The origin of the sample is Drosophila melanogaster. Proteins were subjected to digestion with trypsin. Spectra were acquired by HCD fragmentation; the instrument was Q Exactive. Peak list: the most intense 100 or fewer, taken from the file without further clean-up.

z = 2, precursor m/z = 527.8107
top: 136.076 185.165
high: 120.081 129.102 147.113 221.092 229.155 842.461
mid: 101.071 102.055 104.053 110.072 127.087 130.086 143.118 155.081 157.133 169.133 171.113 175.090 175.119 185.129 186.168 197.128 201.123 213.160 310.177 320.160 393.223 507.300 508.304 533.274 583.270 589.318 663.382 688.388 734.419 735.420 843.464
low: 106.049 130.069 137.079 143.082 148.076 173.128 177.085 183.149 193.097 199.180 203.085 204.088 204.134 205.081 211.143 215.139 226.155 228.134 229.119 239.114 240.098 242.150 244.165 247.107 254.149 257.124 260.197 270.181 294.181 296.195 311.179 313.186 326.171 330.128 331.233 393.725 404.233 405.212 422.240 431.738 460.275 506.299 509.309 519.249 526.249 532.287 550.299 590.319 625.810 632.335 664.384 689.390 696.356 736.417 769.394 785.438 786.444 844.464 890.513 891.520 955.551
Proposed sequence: VLGPVEEAIK (0.99)
PTMs: none | Molecular formula: C48H83N11O15 | Precursor mass error: -0.2 ppm | Cleavages seen: 9 of 9 | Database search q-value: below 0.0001 | Source protein: Nuf2 (Nuf2, Q9VM45) | Residues: 126-135 | Observed mass: 1053.607 Da | Order not fixed by the main ion series: none
Fragment matches: imm E at 102.06 | y(1)-H2O at 129.10 | y(1)-NH3 at 130.09 | y(1) at 147.11 | a(2) at 185.17 | a(2)+i at 186.17 | b(2) at 213.16 | internal-GPV at 254.15 | y(2) at 260.20 | b(3) at 270.18 | internal-PVE at 326.17 | internal-EEA at 330.13 | y(3) at 331.23 | y(7)(2+) at 393.22 | y(7)(2+)+i at 393.73 | y(4) at 460.28 | internal-PVEEA at 526.25 | y(5) at 589.32 | y(5)+i at 590.32 | y(6) at 688.39 | y(6)+i at 689.39 | y(7) at 785.44 | y(7)+i at 786.44 | y(8) at 842.46 | y(8)+i at 843.46 | y(8)+2i at 844.46 | y(9) at 955.55